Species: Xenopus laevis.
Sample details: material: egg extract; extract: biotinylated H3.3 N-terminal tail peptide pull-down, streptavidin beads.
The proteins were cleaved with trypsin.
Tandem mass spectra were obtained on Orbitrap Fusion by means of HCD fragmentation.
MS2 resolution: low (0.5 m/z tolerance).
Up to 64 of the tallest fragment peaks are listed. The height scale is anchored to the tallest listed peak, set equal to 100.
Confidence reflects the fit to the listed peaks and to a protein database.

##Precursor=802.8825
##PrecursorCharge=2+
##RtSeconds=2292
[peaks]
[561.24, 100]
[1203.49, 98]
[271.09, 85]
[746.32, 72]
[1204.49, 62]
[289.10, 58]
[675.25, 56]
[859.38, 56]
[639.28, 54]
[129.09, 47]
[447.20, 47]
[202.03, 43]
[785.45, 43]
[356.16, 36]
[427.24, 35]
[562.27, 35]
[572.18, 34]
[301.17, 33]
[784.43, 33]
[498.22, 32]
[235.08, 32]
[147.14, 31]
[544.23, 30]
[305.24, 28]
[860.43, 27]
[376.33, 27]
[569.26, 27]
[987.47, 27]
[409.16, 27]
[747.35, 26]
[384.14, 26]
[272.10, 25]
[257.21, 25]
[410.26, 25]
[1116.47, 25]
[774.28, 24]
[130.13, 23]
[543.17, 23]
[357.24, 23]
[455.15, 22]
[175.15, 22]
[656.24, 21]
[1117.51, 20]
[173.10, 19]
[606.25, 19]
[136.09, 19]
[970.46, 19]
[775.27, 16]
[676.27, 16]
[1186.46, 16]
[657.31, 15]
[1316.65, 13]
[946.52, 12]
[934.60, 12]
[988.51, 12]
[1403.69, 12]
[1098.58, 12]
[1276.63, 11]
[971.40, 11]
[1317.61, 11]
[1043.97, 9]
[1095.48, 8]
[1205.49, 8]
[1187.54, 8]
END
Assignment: SNSISEQLANPDMAK
Conf.: secure, 99%
Error: -0.5 ppm
Matched intensity: 58%
Cleavages seen: 10 of 14
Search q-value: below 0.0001
Organism: Xenopus laevis
Observed mass: 1603.750 Da
Marked peaks: {"129.09": "y1-H2O", "147.14": "y1", "202.03": "b2", "271.09": "b3-H2O", "289.10": "b3", "384.14": "b4-H2O", "447.20": "y4-NH3", "543.17": "y5-H2O", "544.23": "y5-NH3", "561.24": "y5", "562.27": "y5+i", "675.25": "y6", "676.27": "y6+i", "746.32": "y7", "747.35": "y7+i", "859.38": "y8", "860.43": "y8+i", "970.46": "y9-NH3", "971.40": "y9-NH3+i", "987.47": "y9", "988.51": "y9+i", "1098.58": "y10-H2O", "1116.47": "y10", "1117.51": "y10+i", "1186.46": "y11-NH3", "1187.54": "y11-NH3+i", "1203.49": "y11", "1204.49": "y11+i", "1316.65": "y12", "1317.61": "y12+i", "1403.69": "y13"}